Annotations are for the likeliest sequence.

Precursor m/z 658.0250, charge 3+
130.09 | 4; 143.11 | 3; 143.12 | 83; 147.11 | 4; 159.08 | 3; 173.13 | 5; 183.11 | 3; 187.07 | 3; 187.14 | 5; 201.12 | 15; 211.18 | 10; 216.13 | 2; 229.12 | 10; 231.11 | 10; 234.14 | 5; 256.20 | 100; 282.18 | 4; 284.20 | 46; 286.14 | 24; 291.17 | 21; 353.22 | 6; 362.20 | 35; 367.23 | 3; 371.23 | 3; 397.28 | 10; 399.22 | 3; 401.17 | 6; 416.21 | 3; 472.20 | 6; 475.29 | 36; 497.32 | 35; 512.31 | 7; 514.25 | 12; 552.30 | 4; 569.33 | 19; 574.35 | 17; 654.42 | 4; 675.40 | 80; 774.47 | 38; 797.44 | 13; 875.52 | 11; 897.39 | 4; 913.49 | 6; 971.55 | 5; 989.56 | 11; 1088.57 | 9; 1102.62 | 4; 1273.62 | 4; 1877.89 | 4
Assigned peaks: [(130.09, "y1-NH3"), (143.12, "a1"), (147.11, "y1"), (159.08, "internal DA-CO"), (173.13, "internal TV-CO"), (183.11, "internal TV-H2O"), (187.07, "internal DA"), (201.12, "internal TV"), (216.13, "y2-H2O"), (229.12, "internal LD"), (234.14, "y2"), (256.20, "a2"), (284.20, "b2"), (286.14, "internal LDG"), (291.17, "y3"), (362.20, "y4"), (397.28, "b3"), (399.22, "internal ILDG"), (401.17, "internal DGLD"), (416.21, "internal NTVT"), (475.29, "y5"), (512.31, "b4"), (569.33, "b5"), (574.35, "y6"), (675.40, "y7"), (774.47, "y8"), (797.44, "b7"), (875.52, "y9"), (971.55, "y10-H2O"), (989.56, "y10"), (1273.62, "y13-NH3")]
Peptide: [Carbamidomethyl]-IILDGLDADNTVTVIAGSK (likely)
Precursor neutral mass: 1971.053 Da

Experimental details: This one is from Mus musculus. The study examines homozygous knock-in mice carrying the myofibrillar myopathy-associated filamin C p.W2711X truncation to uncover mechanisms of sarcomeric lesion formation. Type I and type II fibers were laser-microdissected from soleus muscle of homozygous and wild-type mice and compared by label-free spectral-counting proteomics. Experimental condition: material: soleus muscle fiber sarcoplasm, laser-microdissected; extract: tryptic digest. Digestion was done with trypsin. The instrument used was Q Exactive.